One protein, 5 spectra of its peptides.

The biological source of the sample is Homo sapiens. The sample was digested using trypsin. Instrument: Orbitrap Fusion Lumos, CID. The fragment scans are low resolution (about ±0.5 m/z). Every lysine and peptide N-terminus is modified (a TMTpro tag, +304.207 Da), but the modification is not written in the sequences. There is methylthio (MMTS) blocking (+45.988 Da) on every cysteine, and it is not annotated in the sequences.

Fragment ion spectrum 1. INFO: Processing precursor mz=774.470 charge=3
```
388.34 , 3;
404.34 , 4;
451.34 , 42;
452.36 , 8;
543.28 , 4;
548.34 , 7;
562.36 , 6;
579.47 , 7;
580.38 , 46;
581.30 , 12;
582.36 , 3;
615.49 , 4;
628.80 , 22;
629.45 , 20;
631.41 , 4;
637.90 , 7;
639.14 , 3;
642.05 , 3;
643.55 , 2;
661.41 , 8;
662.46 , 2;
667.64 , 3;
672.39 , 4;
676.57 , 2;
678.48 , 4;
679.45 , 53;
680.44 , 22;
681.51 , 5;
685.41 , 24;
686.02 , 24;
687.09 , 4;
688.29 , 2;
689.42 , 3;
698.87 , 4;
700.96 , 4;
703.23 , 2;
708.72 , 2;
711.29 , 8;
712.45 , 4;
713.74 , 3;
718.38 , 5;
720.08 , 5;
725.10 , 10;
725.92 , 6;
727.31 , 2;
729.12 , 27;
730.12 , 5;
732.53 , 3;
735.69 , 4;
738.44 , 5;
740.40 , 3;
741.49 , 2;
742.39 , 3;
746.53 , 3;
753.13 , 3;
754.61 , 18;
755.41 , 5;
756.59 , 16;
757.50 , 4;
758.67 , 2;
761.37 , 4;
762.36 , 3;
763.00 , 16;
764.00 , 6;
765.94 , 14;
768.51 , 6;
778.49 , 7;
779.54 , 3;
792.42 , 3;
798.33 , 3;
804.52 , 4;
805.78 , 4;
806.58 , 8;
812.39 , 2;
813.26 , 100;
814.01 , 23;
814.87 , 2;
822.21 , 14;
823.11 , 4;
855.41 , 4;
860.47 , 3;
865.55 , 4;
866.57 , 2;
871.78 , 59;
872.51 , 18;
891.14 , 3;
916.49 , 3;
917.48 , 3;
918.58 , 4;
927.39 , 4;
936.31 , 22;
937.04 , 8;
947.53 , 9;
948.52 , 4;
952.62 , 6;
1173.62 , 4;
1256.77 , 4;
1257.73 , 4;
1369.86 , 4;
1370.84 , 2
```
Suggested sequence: VSLQQSPLVLSSVVEK - 99%
Assigned peaks:
  813.26 b13-H2O++
  871.78 b14++
  679.45 y3
  580.38 y2
  451.34 y1
  729.12 b11++
  685.41 b10++
  680.44 y3 iso1
  628.80 b9++
  936.31 b15++
  822.21 b13++
  581.30 y2 iso1
  947.53 b6
  452.36 y1 iso1
  778.49 y4
  952.62 y6
  1369.86 b10
  404.34 b1
  865.55 y5
  948.52 b6 iso1
  1256.77 b9
  1257.73 b9 iso1
  860.47 b5
  779.54 y4 iso1
  732.53 b4
  866.57 y5 iso1
  1370.84 b10 iso1

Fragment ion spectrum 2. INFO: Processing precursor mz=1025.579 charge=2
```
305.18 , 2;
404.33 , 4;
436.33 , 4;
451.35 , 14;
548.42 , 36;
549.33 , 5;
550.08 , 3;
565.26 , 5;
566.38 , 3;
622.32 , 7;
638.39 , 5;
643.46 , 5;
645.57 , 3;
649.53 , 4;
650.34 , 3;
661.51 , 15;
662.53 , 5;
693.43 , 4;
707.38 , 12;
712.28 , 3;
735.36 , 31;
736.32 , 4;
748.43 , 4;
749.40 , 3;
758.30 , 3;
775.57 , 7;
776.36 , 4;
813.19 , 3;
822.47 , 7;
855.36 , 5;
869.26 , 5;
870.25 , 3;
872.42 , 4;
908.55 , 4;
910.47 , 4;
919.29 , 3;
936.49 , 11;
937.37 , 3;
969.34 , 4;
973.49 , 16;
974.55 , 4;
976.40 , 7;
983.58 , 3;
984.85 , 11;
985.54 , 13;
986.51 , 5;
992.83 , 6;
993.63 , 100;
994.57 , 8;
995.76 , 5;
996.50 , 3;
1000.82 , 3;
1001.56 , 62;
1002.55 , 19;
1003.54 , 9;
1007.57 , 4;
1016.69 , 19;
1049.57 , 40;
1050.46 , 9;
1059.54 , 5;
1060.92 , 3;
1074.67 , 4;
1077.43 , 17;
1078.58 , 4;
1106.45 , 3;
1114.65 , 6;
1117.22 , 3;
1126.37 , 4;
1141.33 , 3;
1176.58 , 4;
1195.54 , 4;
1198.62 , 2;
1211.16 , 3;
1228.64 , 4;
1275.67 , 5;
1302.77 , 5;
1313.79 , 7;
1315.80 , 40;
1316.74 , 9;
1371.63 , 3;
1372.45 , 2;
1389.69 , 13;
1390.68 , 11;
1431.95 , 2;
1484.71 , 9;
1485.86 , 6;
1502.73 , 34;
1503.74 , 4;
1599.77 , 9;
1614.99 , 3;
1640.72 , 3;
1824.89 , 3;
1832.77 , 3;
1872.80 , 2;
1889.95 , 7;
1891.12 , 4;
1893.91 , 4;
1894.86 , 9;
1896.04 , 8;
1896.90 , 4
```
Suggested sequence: MEGLPSGTPQSLPK - 99%
Assigned peaks:
  1315.80 y10
  1049.57 a8
  548.42 y2
  1502.73 b12
  735.36 b4
  1016.69 prec-H2O++
  1077.43 b8
  973.49 y6
  661.51 y3
  451.35 y1
  1389.69 b11
  707.38 a4
  1390.68 b11 iso1
  1599.77 b13
  1316.74 y10 iso1
  1484.71 b12-H2O
  976.40 b7
  622.32 b3
  1114.65 y8-NH3
  549.33 y2 iso1
  662.53 y3 iso1
  1059.54 b8-H2O
  565.26 b2
  1302.77 b10
  643.46 y3-H2O
  1074.67 y7
  748.43 y4
  736.32 b4 iso1
  1078.58 b8 iso1
  974.55 y6 iso1
  436.33 b1
  1503.74 b12 iso1
  1614.99 y13
  749.40 y4 iso1
  1371.63 b11-H2O
  1372.45 b11-H2O iso1

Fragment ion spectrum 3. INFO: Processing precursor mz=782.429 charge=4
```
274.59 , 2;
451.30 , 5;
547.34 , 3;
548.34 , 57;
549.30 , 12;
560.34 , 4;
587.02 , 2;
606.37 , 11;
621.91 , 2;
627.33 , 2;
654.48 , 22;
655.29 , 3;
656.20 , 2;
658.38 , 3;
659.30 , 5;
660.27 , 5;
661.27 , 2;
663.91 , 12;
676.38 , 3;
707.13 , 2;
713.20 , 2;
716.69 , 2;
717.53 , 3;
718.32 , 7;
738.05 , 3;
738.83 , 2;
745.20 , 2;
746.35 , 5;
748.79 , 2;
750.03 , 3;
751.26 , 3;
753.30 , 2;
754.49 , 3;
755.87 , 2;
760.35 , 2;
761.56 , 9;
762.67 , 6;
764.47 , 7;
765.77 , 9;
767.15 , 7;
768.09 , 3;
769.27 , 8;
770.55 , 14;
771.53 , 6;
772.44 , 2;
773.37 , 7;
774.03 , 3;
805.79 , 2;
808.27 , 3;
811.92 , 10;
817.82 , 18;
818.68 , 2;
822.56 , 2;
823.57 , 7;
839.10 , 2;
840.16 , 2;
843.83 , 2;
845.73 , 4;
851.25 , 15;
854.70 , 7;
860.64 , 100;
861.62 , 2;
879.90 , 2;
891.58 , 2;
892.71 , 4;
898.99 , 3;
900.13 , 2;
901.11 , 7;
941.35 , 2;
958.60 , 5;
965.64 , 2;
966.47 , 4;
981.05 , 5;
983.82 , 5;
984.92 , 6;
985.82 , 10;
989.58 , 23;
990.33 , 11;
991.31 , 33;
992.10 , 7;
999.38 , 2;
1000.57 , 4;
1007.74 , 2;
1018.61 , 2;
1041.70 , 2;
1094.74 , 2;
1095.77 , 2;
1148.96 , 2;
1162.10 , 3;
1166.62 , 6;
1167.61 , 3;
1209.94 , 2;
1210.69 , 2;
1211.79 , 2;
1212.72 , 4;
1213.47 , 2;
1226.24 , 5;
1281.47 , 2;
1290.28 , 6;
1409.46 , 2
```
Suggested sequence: TEKEDDKSDTSSSQQPK - 99%
Assigned peaks:
  860.64 b15+++
  548.34 y2
  654.48 b9+++
  817.82 b14+++
  549.30 y2 iso1
  663.91 b6++
  606.37 b5++
  811.92 b14-H2O+++
  769.27 b13-H2O+++
  901.11 y11++
  1166.62 y8
  1290.28 b15++
  958.60 y12++
  981.05 b9++
  451.30 y1
  1226.24 b14++
  1162.10 b13++
  1167.61 y8 iso1
  658.38 y3-H2O
  1211.79 b5

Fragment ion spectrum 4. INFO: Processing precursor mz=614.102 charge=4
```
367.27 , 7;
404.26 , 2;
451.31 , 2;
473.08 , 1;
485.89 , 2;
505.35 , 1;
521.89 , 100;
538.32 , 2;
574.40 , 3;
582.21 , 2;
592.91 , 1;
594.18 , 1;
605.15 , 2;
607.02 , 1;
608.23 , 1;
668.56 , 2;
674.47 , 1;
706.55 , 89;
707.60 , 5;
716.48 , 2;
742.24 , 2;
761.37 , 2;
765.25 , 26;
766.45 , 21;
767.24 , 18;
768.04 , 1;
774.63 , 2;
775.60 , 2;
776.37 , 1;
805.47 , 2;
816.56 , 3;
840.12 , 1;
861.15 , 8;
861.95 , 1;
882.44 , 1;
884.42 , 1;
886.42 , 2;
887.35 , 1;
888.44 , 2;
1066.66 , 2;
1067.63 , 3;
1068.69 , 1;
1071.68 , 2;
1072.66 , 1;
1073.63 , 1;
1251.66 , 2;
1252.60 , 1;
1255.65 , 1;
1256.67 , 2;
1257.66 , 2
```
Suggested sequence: QSGRPPDPGRPAQPGLSK - 99%
Assigned peaks:
  521.89 b7++
  706.55 y11++
  861.15 y14++
  367.27 b4++
  574.40 y14+++
  1257.66 y9
  538.32 y2
  805.47 y5
  451.31 y1

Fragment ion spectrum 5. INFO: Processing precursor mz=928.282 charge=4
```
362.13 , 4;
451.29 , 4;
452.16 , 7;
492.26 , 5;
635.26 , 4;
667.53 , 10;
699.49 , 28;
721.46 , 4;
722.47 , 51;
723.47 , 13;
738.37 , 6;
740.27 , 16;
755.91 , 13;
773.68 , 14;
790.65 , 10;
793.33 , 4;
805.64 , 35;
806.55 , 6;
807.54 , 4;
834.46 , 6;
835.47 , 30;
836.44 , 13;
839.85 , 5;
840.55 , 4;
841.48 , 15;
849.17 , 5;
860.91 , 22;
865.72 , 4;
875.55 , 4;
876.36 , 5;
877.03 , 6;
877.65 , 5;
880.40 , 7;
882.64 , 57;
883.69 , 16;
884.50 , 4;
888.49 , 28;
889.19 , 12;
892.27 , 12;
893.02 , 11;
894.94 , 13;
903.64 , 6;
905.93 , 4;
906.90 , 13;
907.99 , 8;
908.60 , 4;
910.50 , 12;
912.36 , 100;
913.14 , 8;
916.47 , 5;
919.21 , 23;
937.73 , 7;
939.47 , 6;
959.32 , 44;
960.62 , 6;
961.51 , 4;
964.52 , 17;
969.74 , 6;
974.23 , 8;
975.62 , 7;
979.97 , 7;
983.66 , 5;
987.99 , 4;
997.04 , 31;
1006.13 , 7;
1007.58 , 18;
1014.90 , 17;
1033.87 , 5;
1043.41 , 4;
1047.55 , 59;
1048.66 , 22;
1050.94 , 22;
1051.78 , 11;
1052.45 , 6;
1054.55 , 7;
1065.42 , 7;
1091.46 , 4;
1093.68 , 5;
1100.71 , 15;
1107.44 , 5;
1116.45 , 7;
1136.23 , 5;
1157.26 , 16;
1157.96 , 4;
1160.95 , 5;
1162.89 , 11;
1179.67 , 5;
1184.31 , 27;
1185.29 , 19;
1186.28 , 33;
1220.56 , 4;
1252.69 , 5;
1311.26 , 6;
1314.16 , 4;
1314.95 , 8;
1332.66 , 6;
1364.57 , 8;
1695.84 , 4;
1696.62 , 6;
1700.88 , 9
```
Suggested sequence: M[Oxidation]VKPTTDLVSSSSATTKPDIPSSK - 99%
Assigned peaks:
  1047.55 y7
  722.47 y4
  959.32 b19+++
  805.64 b9++
  997.04 b20+++
  835.47 y5
  699.49 b7++
  888.49 b17+++
  1048.66 y7 iso1
  1050.94 y15++
  1007.58 y14++
  1014.90 b14++
  964.52 y13++
  1157.26 y17++
  1100.71 y16++
  841.48 y10++
  755.91 b8++
  836.44 y5 iso1
  723.47 y4 iso1
  452.16 b1
  983.66 b3
  451.29 y1

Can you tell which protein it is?
Protein piccolo (PCLO, Q9Y6V0).